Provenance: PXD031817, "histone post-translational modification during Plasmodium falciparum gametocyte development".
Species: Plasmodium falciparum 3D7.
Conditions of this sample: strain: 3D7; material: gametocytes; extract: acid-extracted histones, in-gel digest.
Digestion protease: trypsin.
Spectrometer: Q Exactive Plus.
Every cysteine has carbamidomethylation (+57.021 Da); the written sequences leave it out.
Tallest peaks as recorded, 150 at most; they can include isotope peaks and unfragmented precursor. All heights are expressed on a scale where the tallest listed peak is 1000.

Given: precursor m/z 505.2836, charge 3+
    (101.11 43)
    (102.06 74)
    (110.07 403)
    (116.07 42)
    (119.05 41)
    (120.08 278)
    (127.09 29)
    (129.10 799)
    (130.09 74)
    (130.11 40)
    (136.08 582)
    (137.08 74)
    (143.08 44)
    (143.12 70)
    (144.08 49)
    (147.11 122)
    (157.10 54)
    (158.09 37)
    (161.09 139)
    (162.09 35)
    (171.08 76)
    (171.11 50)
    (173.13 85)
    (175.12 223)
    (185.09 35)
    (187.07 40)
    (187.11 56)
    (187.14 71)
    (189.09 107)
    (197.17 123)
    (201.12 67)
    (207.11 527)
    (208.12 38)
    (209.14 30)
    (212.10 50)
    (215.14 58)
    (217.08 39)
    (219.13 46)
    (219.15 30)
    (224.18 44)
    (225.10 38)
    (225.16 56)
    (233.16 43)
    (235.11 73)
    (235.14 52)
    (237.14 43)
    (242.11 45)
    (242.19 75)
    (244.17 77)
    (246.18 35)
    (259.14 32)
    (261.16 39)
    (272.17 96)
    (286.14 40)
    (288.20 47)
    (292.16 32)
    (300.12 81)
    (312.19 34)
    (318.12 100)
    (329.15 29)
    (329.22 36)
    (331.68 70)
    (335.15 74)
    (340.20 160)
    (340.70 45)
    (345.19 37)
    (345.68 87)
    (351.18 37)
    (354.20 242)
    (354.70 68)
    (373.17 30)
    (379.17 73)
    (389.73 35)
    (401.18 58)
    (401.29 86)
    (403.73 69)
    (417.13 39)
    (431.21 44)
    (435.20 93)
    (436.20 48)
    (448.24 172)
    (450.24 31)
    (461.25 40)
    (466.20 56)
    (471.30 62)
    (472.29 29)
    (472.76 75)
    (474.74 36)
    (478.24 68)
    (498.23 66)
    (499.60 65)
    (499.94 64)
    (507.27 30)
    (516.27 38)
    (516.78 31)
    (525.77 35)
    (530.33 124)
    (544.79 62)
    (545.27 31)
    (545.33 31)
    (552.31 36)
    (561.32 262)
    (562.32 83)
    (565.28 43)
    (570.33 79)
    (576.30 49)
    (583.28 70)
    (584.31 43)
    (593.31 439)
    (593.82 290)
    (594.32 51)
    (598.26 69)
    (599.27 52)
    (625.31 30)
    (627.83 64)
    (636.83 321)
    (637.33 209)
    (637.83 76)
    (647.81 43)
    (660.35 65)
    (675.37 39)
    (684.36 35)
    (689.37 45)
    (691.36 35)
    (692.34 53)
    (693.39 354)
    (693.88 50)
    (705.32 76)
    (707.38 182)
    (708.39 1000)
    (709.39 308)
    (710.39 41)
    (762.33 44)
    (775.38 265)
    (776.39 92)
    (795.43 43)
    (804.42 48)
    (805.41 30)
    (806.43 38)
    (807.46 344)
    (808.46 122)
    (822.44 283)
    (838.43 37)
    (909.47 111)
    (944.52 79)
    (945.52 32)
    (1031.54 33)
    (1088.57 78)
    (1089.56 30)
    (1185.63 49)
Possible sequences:
- KLSPGSHVFILCR (99%)
Formula: C68H112N20O17S
Theoretical neutral mass: 1512.8235 Da
Precursor error: +3.6 ppm
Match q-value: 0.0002
Protein's organism: Plasmodium falciparum
Measured neutral mass: 1512.829 Da
Peak assignments: 101.11 a1; 110.07 imm H; 120.08 imm F; 157.10 internal-SP-CO; 158.09 y1-NH3; 173.13 internal-LS-CO; 175.12 y1; 185.09 internal-SP; 201.12 internal-LS; 209.14 internal-HV-CO; 224.18 b2-H2O; 225.10 internal-SH; 225.16 b2-NH3; 233.16 internal-FI-CO; 237.14 internal-HV; 242.11 internal-SPG; 242.19 b2; 261.16 internal-FI; 312.19 b3-NH3; 318.12 y2-NH3; 329.15 internal-SPGS; 329.22 b3; 335.15 y2; 345.19 b7-H2O²⁺; 345.68 b7-NH3²⁺; 354.20 b7²⁺; 354.70 b7²⁺ iso1; 379.17 internal-PGSH; 403.73 b8²⁺; 431.21 y3-NH3; 448.24 y3; 472.76 y7²⁺; 478.24 internal-PGSHV; 499.60 precursor-NH3³⁺; 499.94 precursor-NH3³⁺ iso1; 516.27 y8²⁺; 516.78 y8²⁺ iso1; 544.79 y9²⁺; 552.31 b6-H2O; 561.32 y4; 562.32 y4 iso1; 570.33 b6; 584.31 y10-H2O²⁺; 593.31 y10²⁺; 593.82 y10²⁺ iso1; 594.32 y10²⁺ iso2; 625.31 internal-PGSHVF; 627.83 y11-H2O²⁺; 636.83 y11²⁺; 637.33 y11²⁺ iso1; 637.83 y11²⁺ iso2; 689.37 b7-H2O; 691.36 y5-NH3; 707.38 b7; 708.39 y5; 709.39 y5 iso1; 807.46 y6; 808.46 y6 iso1; 944.52 y7; 945.52 y7 iso1; 1088.57 y9; 1089.56 y9 iso1; 1185.63 y10